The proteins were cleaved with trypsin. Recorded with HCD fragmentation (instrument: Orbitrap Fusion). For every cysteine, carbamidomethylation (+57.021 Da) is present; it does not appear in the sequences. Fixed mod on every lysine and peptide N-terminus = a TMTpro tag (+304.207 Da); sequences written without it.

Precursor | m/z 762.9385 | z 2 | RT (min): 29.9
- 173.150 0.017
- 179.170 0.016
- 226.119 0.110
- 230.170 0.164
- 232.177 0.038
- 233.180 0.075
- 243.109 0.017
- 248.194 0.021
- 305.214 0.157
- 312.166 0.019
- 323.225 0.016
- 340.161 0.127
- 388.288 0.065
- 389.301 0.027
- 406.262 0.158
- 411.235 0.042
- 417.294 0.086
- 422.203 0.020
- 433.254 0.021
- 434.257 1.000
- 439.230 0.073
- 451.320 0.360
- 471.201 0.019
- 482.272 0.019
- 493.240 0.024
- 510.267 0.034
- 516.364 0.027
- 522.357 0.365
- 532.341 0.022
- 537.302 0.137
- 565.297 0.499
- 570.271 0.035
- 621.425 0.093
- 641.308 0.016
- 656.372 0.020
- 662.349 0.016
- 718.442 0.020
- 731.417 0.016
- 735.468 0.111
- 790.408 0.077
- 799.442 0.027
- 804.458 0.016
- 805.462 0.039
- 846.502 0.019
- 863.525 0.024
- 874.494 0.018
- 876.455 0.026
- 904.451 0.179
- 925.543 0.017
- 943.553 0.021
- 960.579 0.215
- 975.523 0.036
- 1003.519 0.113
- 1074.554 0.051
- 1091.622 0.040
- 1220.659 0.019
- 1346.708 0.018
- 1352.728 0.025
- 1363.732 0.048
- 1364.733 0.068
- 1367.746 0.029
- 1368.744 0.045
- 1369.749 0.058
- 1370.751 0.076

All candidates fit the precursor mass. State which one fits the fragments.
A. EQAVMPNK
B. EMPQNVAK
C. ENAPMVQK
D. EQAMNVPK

Selected: B, EMPQNVAK. Matches (b and y ions) = 4 for A, 14 for B, 4 for C and 4 for D.

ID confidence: 99%
Marked peaks: 451.320: y1, 522.357: y2, 621.425: y3, 735.468: y4, 863.525: y5, 960.579: y6, 1091.622: y7, 434.257: b1, 565.297: b2, 662.349: b3, 790.408: b4, 904.451: b5, 1003.519: b6, 1074.554: b7, 718.442: y4-NH3, 846.502: y5-NH3, 943.553: y6-NH3, 406.262: a1, 537.302: a2, 876.455: a5, 975.523: a6, 226.119: internal PQ, 243.109: internal QN, 340.161: internal PQN, 439.230: internal PQNV, 471.201: internal MPQN, 510.267: internal PQNVA, 305.214: whole tag